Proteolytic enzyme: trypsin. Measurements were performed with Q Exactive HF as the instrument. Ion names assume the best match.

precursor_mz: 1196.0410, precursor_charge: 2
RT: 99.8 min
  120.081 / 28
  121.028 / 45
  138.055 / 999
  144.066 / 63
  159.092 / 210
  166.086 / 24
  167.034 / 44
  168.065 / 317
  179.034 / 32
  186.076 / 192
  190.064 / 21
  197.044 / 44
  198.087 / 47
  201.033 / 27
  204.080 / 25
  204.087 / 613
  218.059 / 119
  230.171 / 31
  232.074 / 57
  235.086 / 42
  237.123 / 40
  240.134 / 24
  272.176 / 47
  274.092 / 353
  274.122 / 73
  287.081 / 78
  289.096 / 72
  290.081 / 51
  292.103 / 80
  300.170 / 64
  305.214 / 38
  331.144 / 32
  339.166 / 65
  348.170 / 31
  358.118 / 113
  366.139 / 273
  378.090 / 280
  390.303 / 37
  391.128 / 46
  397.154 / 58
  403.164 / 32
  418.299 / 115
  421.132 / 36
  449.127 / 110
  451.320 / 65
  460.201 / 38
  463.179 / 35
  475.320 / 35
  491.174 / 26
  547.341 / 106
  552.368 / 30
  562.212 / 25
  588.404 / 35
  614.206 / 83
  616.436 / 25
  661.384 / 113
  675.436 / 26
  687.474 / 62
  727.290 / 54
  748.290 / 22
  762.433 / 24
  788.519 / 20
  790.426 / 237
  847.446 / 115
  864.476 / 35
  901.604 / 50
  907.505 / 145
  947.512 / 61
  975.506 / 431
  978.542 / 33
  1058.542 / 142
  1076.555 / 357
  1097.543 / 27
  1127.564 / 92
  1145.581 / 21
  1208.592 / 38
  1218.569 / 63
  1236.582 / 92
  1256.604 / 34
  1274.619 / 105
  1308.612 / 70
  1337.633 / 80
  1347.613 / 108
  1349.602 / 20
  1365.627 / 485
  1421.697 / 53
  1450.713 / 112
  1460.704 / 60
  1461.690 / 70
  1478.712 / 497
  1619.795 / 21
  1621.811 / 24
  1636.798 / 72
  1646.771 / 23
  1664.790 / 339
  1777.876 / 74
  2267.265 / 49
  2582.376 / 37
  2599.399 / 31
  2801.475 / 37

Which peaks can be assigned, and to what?
immonium F 120.081, immonium W 159.092, y1 166.086, y2 237.123, internal GC[Carbamidomethyl]A 289.096, cleaved tag 305.214, internal LC[Carbamidomethyl]G 331.144, internal C[Carbamidomethyl]GC[Carbamidomethyl] 378.090, a1 390.303, internal TC[Carbamidomethyl]E 391.128, y3 397.154, internal C[Carbamidomethyl]EL 403.164, b1 418.299, internal C[Carbamidomethyl]GC[Carbamidomethyl]A 449.127, internal WLC[Carbamidomethyl] 460.201, internal LC[Carbamidomethyl]GC[Carbamidomethyl] 491.174, b2 547.341, y5 614.206, b3 661.384, y6 727.290, a4 762.433, b4 790.426, b5 847.446, a6 947.512, b6 975.506, b7-H2O 1058.542, b7 1076.555, a8 1208.592, b8-H2O 1218.569, b8 1236.582, a9 1337.633, b9-H2O 1347.613, b9 1365.627, a10 1450.713, b10-H2O 1460.704, b10-NH3 1461.690, b10 1478.712, a11 1636.798, b11-H2O 1646.771, b11 1664.790, b12 1777.876

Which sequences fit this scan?
[TMTpro]-LENEGQTC[Carbamidomethyl]ELWLC[Carbamidomethyl]GC[Carbamidomethyl]AF (prob. 0.99)